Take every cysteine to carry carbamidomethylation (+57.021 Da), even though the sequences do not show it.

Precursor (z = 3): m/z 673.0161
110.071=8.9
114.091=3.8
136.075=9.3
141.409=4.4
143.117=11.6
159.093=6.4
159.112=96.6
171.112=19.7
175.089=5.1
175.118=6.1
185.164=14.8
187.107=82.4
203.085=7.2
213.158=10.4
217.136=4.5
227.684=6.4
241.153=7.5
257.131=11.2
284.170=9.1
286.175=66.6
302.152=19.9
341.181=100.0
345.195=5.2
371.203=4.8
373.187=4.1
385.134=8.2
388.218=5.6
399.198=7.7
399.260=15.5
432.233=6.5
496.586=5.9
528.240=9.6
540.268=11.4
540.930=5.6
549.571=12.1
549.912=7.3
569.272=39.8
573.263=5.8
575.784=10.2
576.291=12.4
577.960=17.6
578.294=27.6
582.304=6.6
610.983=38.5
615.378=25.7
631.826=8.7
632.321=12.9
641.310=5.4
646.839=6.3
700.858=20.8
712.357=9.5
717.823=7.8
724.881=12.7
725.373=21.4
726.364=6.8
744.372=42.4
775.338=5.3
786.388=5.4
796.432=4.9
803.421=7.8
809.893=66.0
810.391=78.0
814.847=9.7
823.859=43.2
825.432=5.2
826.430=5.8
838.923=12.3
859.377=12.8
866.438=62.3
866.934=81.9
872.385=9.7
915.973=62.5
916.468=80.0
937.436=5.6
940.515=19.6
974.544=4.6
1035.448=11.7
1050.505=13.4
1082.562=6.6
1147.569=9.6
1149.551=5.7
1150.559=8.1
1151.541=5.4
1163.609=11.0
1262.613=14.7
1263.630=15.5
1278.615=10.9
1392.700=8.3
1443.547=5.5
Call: SVVLMSHLGRPDGVPMPD[Dehydrated]K (probable)
Chemical formula: C88H145N25O25S2
Intensity explained: 70%
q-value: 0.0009
Taxon: Homo sapiens
Observed mass: 2016.026 Da
Matched peaks: 341.18 y3, 569.27 y5, 725.37 y7, 937.44 y9, 1150.56 y11, 575.78 y11^2, 1263.63 y12, 632.32 y12^2, 700.86 y13^2, 744.37 y14^2, 809.89 y15^2, 866.44 y16^2, 577.96 y16^3, 915.97 y17^2, 610.98 y17^3, 187.11 b2, 286.18 b3, 399.26 b4, 646.84 b12^2, 724.88 b14^2, 838.92 b16^2, 159.11 a2, 143.12 internal-LG-28, 171.11 internal-LG, 185.16 internal-VL-28, 213.16 internal-VL, 110.07 imm. H, 576.29 y11^2 13C, 578.29 y16^3 13C, 810.39 y15^2 13C, 866.93 y16^2 13C, 916.47 y17^2 13C

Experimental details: Sample: Homo sapiens. The sample: material: colon biopsy tissue; clinical group: severe ulcerative colitis; treatment: none (no infliximab history). Digestion enzyme: trypsin. Fragmentation by HCD; spectra measured on Orbitrap Exploris 480.